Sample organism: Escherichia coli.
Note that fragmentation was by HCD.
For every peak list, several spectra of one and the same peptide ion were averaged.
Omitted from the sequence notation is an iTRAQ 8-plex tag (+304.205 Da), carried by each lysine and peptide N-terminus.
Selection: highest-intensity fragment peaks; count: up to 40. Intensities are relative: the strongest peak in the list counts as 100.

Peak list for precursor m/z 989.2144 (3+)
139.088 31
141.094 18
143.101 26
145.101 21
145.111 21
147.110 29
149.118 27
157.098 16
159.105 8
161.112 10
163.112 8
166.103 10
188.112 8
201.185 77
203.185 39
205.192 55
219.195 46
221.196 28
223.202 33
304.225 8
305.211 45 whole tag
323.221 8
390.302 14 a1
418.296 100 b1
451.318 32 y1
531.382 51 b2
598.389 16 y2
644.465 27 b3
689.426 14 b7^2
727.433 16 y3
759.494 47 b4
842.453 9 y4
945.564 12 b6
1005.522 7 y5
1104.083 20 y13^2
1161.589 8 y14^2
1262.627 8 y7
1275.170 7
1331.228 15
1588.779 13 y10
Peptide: ILLN[Deamidated]GEKPTQEQYDEFK (0.99)
Molecular formula: C113[13C]21H213N30[15N]3O41; Share of listed intensity explained: 44%; Bond coverage: 12 of 16